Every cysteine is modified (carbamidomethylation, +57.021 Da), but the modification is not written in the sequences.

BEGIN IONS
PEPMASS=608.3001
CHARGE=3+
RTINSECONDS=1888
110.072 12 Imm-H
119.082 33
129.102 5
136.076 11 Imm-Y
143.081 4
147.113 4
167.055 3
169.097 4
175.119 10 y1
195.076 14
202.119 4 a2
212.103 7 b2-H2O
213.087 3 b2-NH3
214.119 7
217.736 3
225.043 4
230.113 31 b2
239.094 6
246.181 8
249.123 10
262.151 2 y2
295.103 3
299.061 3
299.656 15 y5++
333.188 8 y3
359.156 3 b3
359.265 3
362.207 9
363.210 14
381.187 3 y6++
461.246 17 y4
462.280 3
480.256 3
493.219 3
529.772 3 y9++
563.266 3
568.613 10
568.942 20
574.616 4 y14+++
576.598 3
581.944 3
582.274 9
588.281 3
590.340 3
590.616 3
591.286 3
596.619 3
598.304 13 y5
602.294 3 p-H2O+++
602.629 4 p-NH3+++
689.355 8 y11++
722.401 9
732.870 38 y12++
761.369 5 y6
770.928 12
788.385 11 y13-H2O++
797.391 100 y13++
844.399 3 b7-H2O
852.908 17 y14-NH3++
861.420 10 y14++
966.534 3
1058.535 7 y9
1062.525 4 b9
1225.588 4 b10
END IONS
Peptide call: TQESYRPSLYHQASR
Estimated confidence: very strong, 99%
Mods: none
Error: +1.5 ppm
Explained intensity: 61%
Bonds covered: 11 of 14
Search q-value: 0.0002
Protein match: Ph domain protein (A0A0F7SI44)
Residues: 1397-1411
Measured neutral mass: 1821.878 Da

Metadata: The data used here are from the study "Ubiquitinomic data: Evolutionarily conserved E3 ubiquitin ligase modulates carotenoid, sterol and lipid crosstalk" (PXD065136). The sample was sourced from Phaffia rhodozyma. Recorded for this sample: strain: CBS 6938; genotype: wild type; material: cells; time: 12 h culture; extract: K-ε-GG ubiquitin remnant peptide enrichment. The enzyme used for digestion was trypsin. Which instrument and fragmentation? Q Exactive HF-X and HCD.